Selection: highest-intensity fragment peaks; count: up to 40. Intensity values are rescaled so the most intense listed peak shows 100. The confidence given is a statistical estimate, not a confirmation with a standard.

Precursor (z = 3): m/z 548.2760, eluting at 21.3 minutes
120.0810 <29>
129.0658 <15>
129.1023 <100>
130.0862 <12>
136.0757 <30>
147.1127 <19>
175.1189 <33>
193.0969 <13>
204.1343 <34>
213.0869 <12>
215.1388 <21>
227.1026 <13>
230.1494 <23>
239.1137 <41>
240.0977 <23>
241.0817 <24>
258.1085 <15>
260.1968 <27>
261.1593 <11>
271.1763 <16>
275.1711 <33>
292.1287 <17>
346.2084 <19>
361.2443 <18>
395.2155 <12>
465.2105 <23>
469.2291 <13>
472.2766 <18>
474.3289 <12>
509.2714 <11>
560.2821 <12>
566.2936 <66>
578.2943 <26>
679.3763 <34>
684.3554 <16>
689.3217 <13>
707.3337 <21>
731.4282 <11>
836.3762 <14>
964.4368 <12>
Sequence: HTPEIEEQLGYAAGK
How sure: secure, 99%
PTMs: none
Error: +3.8 ppm
Intensity explained: 68%
Bond coverage: 12 of 14
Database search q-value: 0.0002
From protein: N-acetyl-gamma-glutamyl-phosphate reductase (argC, C7GEI3)
Taxon: Roseburia intestinalis
Assigned peaks: internal-AG 129.07, y1-H2O+ 129.10, y1-NH3+ 130.09, imm(Y) 136.08, y1+ 147.11, y2+ 204.13, internal-PE 227.10, b2+ 239.11, internal-EQ-H2O 240.10, internal-EQ 258.11, y3+ 275.17, internal-GYA 292.13, y4+ 346.21, b4+ 465.21, internal-PEIE 469.23, y5+ 509.27, b5-H2O+ 560.28, y6+ 566.29, b5+ 578.29, y7+ 679.38, b6-H2O+ 689.32, b6+ 707.33, b7+ 836.38, b8+ 964.44

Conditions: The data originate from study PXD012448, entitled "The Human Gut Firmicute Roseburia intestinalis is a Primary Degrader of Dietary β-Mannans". Taxon: Roseburia intestinalis L1-82. Mid-exponential cultures; bead-beating lysis, TCA precipitation, SDS-PAGE cut into five slices, in-gel tryptic digestion, C18 ZipTip desalting; nanoLC-MS/MS on Q Exactive; MaxQuant label-free quantification. Conditions of this sample: strain: L1-82; genome: PRJNA30005; medium: YCFA with 0.5% acetylated galactoglucomannan; time: mid-exponential phase. The digest was prepared with trypsin. The mass spectrometer used was Q Exactive, with HCD as the fragmentation method.